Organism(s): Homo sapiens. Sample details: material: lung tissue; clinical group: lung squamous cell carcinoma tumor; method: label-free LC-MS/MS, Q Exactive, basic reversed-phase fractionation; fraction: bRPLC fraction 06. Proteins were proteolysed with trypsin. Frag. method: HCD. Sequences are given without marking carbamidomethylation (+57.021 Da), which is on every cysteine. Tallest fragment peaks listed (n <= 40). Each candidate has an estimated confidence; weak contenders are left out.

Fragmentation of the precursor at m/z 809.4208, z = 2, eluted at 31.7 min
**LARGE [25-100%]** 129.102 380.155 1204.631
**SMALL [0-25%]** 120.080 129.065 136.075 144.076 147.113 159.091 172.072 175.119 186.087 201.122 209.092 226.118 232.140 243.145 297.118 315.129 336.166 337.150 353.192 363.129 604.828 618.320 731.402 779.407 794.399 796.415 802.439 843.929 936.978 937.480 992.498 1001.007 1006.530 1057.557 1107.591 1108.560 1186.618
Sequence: (+43.01)-QNKPTGFALGSIEGR - secure
Mods: carbamylation on the N-terminus | Monoisotopic mass: 1616.8271 Da | Precursor mass error: -0.0 ppm | Bond coverage: 8 of 14 | Taxon: Homo sapiens | Measured neutral mass: 1616.827 Da | Residues whose order the peaks leave open: N2-K3, P4-T5, G6-F7, G10-E13
Fragment ions: y12 1204.631, b1 172.072, y1 175.119, y2 232.140, y8 802.439, y10 1006.530, y6 618.320, imm F 120.080, a1 144.076, y7 731.402, y12-18 1186.618